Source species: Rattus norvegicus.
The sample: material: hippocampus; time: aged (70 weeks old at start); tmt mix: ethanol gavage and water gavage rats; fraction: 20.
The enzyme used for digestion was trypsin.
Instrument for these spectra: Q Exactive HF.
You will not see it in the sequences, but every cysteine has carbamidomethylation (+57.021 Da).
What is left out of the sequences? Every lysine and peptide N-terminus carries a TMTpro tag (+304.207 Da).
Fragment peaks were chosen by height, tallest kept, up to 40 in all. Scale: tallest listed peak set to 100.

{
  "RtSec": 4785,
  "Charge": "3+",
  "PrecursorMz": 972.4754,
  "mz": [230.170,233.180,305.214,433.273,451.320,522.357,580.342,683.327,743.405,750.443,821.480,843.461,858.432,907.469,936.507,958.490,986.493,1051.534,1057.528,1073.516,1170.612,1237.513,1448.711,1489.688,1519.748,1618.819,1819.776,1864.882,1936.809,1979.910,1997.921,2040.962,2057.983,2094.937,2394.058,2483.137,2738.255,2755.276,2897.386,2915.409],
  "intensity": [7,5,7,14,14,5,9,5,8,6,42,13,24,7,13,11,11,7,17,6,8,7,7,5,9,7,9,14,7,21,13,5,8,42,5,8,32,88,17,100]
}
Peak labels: nothing assigned
Proposed sequence: unassigned
Measured neutral mass: 2914.404 Da